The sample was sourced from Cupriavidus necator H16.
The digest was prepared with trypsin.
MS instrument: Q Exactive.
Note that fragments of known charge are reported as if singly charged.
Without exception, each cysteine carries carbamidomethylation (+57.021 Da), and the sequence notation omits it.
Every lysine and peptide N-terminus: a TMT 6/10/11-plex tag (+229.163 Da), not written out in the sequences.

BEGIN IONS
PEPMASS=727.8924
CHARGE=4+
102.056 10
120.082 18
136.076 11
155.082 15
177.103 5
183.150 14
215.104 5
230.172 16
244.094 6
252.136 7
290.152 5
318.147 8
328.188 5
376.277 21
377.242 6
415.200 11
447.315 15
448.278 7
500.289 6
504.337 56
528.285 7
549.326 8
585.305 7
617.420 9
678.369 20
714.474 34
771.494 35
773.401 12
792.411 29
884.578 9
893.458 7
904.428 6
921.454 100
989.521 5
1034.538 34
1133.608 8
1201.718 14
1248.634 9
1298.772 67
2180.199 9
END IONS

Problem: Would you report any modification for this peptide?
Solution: No, nothing to report.

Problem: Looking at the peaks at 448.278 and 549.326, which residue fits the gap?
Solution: The separation is 101.048, consistent with threonine (T) at residue mass 101.048.

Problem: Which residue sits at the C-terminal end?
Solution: The residue is lysine (K).

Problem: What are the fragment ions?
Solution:
376.277  y1+
447.315  y2+
504.337  y3+
617.420  y4+
714.474  y5+
771.494  y6+
884.578  y7+
1201.718  y10+
1298.772  y11+
377.242  b1+
448.278  b2+
549.326  b3+
678.369  b4+
792.411  b5+
921.454  b6+
1034.538  b7+
1133.608  b8+
1248.634  b9+
904.428  b6-NH3+
893.458  a6+
155.082  int PG
215.104  int VD
244.094  int EN
252.136  int PPG
318.147  int PGY
328.188  int IVD
415.200  int PPGY
528.285  int PPGYL
585.305  int PPGYLG
102.056  imm. E
120.082  imm. F
136.076  imm. Y
230.172  cleaved tag

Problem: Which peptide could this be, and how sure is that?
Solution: {"FATENEIVDAFGSPPGYLGPIGAK": 0.99}

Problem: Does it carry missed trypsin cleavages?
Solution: There are none.

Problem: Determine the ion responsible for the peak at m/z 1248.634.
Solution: The peak at m/z 1248.634 is assigned to b9+, which represents the first 9 residues (FATENEIVD), charge 1+.